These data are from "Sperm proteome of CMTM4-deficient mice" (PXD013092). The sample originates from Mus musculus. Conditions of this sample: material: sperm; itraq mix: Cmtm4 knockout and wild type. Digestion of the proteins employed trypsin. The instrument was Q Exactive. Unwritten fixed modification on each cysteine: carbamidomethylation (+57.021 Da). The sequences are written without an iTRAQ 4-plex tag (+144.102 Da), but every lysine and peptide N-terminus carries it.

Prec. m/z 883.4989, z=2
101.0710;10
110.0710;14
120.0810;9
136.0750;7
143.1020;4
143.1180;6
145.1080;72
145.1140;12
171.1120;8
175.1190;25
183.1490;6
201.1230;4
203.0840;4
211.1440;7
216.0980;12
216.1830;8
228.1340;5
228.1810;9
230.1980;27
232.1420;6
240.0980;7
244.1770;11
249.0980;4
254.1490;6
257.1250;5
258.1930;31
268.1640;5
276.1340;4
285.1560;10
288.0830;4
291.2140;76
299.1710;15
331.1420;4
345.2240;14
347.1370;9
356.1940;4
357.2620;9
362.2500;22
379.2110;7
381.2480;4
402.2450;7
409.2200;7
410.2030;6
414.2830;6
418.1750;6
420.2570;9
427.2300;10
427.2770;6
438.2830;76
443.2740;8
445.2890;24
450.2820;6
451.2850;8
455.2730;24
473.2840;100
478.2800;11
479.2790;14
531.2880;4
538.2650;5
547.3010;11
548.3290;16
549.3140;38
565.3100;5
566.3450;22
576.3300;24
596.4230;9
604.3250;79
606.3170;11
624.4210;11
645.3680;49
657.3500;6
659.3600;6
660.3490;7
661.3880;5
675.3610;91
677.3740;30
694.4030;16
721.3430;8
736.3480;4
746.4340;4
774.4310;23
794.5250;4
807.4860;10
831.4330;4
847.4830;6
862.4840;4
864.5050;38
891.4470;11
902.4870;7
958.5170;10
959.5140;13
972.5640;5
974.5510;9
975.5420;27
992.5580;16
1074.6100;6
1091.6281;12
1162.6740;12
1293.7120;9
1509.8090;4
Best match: LSQMAVQGLQQFK
Match probability: 99%
Molecular formula: C73[13C]6H132N20[15N]2O21S | Calculated monoisotopic mass: 1764.9800 Da | Precursor error: +1.8 ppm | From protein: Translocation protein SEC63 homolog (Sec63, Q8VHE0) | Location: 369-381 | Organism: Mus musculus | Measured neutral mass: 1764.983 Da | Order not fixed by the main ion series: none
Identified fragments: 473.2840: b3 | 675.3610: b5 | 604.3250: b4 | 291.2140: y1 | 438.2830: y2 | 145.1080: intact tag | 549.3140: y3-NH3 | 864.5050: y6 | 258.1930: b1 | 677.3740: y4-NH3 | 975.5420: y7-NH3 | 230.1980: a1 | 455.2730: b3-H2O | 445.2890: a3 | 576.3300: a4 | 774.4310: b6 | 566.3450: y3 | 548.3290: y3-H2O | 694.4030: y4 | 992.5580: y7 | 299.1710: int(AVQ) | 345.2240: b2 | 959.5140: b8 | 216.0980: int(SQ) | 1162.6740: y9 | 1091.6281: y8 | 427.2300: int(QGLQ) | 807.4860: y5 | 101.0710: imm(Q) | 285.1560: int(VQG) | 1293.7120: y10 | 347.1370: int(SQM) | 120.0810: imm(F) | 171.1120: int(AV) | 902.4870: b7 | 418.1750: int(SQMA) | 847.4830: y6-NH3 | 1074.6100: y8-NH3 | 143.1180: int(AV-CO) | 657.3500: b5-H2O | 257.1250: int(QQ) | 228.1340: int(VQ) | 203.0840: int(MA) | 746.4340: a6 | 276.1340: int(QF) | 356.1940: int(AVQG) | 331.1420: int(QMA)